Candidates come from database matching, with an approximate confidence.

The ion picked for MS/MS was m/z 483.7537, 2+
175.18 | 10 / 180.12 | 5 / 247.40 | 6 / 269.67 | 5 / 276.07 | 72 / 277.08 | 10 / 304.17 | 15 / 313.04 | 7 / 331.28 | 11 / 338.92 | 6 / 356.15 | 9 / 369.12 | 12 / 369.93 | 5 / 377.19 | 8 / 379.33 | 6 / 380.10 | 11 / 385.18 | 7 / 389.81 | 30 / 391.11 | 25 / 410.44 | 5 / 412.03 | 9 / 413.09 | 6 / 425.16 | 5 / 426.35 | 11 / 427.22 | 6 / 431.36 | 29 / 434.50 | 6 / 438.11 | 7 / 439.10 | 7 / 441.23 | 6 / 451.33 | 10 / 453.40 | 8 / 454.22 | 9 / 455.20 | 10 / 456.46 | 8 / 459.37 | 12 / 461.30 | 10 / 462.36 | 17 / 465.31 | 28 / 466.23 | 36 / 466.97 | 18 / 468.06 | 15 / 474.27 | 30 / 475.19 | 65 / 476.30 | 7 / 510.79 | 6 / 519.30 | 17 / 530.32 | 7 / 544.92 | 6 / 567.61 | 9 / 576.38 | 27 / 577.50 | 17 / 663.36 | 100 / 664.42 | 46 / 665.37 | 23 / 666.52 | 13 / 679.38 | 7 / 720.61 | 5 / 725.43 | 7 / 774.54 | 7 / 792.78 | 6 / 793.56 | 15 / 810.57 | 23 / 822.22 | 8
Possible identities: unknown

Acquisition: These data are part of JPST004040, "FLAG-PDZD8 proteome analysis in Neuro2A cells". Sample organism: Mus musculus. The study identifies proteins that co-purify with PDZD8 in mouse Neuro2A neuroblastoma cells. FLAG-PDZD8 complexes were immunopurified from cells stably expressing FLAG-PDZD8 or a control vector, separated by SDS-PAGE, and analysed by shotgun proteomics. Peptides found in the control were subtracted from those in the FLAG-PDZD8 sample. Recorded for this sample: strain: Neuro2A; material: cells; extract: anti-FLAG immunoprecipitate, SDS-PAGE gel. Digestion of the proteins employed trypsin. The measurements were made on LTQ Orbitrap. Expect fragment mass errors of up to 0.5 m/z.